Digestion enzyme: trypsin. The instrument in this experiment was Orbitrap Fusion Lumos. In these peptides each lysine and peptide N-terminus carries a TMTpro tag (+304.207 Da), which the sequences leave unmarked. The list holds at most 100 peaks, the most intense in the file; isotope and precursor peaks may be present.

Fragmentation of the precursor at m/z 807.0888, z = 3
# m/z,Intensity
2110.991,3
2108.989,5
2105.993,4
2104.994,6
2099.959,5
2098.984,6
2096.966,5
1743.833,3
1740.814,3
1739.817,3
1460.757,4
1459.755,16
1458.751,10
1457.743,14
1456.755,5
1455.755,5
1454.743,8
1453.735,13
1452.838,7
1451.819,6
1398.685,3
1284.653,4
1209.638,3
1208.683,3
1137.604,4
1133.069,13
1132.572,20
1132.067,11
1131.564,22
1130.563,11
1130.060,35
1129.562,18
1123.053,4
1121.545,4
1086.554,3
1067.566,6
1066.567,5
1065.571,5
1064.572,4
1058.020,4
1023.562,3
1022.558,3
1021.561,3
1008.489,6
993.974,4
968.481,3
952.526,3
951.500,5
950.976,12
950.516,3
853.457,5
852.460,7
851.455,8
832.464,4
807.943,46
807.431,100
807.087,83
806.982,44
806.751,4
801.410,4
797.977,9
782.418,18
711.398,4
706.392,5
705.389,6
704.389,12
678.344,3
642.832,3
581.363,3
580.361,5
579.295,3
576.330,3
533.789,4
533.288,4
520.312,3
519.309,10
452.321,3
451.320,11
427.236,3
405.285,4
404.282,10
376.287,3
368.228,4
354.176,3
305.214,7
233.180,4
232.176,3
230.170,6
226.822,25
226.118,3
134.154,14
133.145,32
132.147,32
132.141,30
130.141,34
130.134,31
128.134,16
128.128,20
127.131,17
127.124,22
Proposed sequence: unknown